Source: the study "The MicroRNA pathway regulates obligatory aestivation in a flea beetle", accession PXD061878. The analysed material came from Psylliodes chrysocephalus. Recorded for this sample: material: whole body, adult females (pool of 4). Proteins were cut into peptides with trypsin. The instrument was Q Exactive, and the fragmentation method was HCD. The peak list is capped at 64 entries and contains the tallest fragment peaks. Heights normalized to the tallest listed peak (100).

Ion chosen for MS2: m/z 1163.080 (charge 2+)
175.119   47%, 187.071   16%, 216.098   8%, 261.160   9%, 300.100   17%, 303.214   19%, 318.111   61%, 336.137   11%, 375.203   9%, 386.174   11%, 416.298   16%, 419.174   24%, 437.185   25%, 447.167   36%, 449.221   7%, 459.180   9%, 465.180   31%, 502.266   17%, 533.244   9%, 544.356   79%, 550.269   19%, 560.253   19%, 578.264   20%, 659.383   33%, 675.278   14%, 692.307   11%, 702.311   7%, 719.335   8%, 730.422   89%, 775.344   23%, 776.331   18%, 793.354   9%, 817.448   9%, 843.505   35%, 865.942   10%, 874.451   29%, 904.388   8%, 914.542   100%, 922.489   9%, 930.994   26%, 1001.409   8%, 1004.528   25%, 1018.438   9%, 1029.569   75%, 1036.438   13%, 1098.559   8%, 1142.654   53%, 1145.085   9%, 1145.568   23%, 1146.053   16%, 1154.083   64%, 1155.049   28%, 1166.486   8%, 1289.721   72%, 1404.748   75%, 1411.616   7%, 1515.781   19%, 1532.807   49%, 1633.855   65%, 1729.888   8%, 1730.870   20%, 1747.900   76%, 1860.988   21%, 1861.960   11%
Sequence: EGMFLNTQDFLDAIADQLKR
Confidence in the match: very strong
Other possibilities: nothing close
Chemical formula: C102H161N27O33S | Calculated monoisotopic mass: 2324.1471 Da | Share of listed intensity explained: 90% | From protein: Isocitrate dehydrogenase [NADP] (PSYICH_LOCUS5210, A0A9P0CM69) | Residues: 420-439 | Organism: Psylliodes chrysocephalus
Fragment assignments: y1+ (175.119), b2+ (187.071), int. NT (216.098), int. FL (261.160), b3-H2O+ (300.100), y2+ (303.214), b3+ (318.111), int. GMF (336.137), int. FLN (375.203), y3+ (416.298), a4+ (437.185), b4-H2O+ (447.167), int. GMFL (449.221), int. NTQD (459.180), b4+ (465.180), y4+ (544.356), a5+ (550.269), b5-H2O+ (560.253), b5+ (578.264), y5+ (659.383), b6-NH3+ (675.278), b6+ (692.307), y6+ (730.422), b7-H2O+ (775.344), b7-NH3+ (776.331), b7+ (793.354), y7+ (843.505), y15-NH3++ (865.942), y15++ (874.451), b8-NH3+ (904.388), y8+ (914.542), y16-NH3++ (922.489), y16++ (930.994), y17++ (1004.528), b9-H2O+ (1018.438), y9+ (1029.569), b9+ (1036.438), y19++ (1098.559), y10+ (1142.654), prec-H2O++ (1154.083), b10-NH3+ (1166.486), y11+ (1289.721), y12+ (1404.748), b12+ (1411.616), y13-NH3+ (1515.781), y13+ (1532.807), y14+ (1633.855), y15-H2O+ (1729.888), y15-NH3+ (1730.870), y15+ (1747.900), y16+ (1860.988)